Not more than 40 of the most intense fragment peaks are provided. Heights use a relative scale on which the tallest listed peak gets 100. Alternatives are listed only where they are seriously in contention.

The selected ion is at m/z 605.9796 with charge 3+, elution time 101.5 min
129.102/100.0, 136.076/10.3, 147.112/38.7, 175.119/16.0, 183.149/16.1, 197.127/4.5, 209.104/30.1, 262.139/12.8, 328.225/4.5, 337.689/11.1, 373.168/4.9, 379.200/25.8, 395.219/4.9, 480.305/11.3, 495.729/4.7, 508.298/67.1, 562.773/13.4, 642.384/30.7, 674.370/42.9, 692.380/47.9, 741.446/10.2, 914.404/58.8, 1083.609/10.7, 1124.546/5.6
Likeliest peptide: RHTIPSPLSDTTSFEK, probability 0.90
Modified residues: none | Theoretical neutral mass: 1814.9163 Da | Precursor mass error: +0.4 ppm | Matched intensity: 69% | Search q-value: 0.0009 | Taxon: Pseudomonas putida | Order not shown by the fragments: R1-T3, P5-S6, P7-L8, S9-E15
Annotated peaks:
129.102: y1-H2O
147.112: y1
337.689: b6-H2O 2+
395.219: b3
480.305: a4
508.298: b4
562.773: y10 2+
674.370: b6-H2O
692.380: b6
914.404: y8
1124.546: y10

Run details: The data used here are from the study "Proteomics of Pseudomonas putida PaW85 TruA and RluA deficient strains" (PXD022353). Organism(s): Pseudomonas putida KT2440. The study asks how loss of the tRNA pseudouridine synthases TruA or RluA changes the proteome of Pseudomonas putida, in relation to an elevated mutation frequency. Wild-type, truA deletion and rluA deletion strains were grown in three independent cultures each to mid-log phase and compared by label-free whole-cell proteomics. Sample conditions: strain: PaW85 (KT2440 isogenic); material: whole cells; genotype: rluA deletion; medium: M9 glucose + casamino acids; time: mid-log phase. Digestion protease: trypsin. Instrument | LTQ Orbitrap XL.